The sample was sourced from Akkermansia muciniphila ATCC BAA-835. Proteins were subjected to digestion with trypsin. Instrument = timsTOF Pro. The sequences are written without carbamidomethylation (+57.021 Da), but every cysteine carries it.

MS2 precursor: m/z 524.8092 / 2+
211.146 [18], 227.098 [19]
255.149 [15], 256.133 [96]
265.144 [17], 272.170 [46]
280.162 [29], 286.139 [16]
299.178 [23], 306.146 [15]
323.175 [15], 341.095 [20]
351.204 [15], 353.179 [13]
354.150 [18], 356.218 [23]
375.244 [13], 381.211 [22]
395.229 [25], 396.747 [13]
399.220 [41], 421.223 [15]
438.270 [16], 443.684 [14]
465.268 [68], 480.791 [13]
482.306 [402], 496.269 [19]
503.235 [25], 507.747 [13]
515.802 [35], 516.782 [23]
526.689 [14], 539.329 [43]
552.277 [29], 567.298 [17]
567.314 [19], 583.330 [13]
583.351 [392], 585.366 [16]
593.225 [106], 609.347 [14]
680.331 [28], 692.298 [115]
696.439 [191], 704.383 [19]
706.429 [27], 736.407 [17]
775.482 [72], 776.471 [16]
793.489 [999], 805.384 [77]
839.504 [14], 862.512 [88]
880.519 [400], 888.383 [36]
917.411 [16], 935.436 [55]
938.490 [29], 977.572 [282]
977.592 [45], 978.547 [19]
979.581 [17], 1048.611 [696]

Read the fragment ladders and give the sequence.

The neutral mass is 1047.604 Da for the 2+ precursor at m/z 524.8092.

Reading from the C-terminal end, the y series starts at water plus a proton (19.018):
y2 272.170: +253.152 = maybe P + R; order not shown
y4 482.306: +210.136 = maybe L/I + P; order not shown
y5 583.351: +101.045 = T
y6 696.439: +113.088 = L/I
y7 793.489: +97.050 = P
y8 880.519: +87.030 = S
y9 977.572: +97.053 = P
Last y -> MH+ (whole peptide): 71.04 = A

b series | from N-terminus | start H+ (1.007):
b(n) 256.133: +255.126 = an unresolved gap
b(n) 353.179: +97.046 = P
b(n) 567.314: +214.135 = maybe L/I + T; order not shown

From these steps alone: APSPLT[210.136][253.152]. Any L could be I.

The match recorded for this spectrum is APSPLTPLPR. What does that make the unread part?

Gap 210.136 -> PL (210.137)
Gap 253.152 -> PR (253.154)
Its calculated mass is 1047.608 Da, and the precursor gives 1047.604.

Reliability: 99%
Peak assignments: 256.133: b3, 272.170: y2, 353.179: b4, 395.229: internal PSPL, 399.220: internal SPLT, 482.306: y4, 515.802: prec-H2O++, 567.314: b6, 583.351: y5, 696.439: y6, 775.482: y7-H2O, 776.471: y7-NH3, 793.489: y7, 862.512: y8-H2O, 880.519: y8, 977.572: y9, 1048.611: prec